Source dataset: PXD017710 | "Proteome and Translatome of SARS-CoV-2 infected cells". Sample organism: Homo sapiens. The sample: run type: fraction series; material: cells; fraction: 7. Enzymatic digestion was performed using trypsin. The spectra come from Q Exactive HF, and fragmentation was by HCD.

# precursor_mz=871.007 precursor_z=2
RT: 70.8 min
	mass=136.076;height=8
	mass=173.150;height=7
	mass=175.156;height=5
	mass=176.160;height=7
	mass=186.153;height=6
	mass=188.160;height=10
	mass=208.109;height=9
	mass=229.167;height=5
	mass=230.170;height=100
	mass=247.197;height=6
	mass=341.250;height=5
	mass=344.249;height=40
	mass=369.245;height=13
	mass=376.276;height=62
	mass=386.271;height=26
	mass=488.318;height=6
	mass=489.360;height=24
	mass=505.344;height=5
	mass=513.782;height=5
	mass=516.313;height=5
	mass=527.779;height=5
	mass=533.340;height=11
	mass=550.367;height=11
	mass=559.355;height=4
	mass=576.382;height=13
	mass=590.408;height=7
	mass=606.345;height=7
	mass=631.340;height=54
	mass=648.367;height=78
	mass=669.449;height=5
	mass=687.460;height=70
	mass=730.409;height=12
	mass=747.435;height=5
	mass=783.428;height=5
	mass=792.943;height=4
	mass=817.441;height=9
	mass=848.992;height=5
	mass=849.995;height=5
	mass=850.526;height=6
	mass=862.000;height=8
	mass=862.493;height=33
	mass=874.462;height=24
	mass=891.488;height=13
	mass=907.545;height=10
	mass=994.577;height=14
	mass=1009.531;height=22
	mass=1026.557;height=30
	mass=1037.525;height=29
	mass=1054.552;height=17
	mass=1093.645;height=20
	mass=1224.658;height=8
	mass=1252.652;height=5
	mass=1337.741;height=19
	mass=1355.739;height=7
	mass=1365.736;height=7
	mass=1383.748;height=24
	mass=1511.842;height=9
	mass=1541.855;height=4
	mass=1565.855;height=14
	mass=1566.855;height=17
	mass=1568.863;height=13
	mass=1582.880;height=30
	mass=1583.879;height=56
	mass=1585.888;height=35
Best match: (tmt)-RFDVSGYPTLK(tmt), 50% or (tmt)-RFDVSGYPTIK(tmt), 50%
Neutral mass: 1739.999 Da
Fragment matches, assuming the first:
376.28 → y1
489.36 → y2
590.41 → y3
687.46 → y4
850.53 → y5
907.55 → y6
994.58 → y7
1093.65 → y8
1355.74 → y10
386.27 → b1
533.34 → b2
648.37 → b3
747.44 → b4
891.49 → b6
1054.55 → b7
527.78 → b7++
1252.65 → b9
1365.74 → b10
669.45 → y4-H2O
1337.74 → y10-H2O
516.31 → b2-NH3
631.34 → b3-NH3
730.41 → b4-NH3
817.44 → b5-NH3
874.46 → b6-NH3
1037.53 → b7-NH3
505.34 → a2
1026.56 → a7
1224.66 → a9
862.00 → precursor-H2O++
862.49 → precursor-NH3++
136.08 → imm. Y
230.17 → intact tag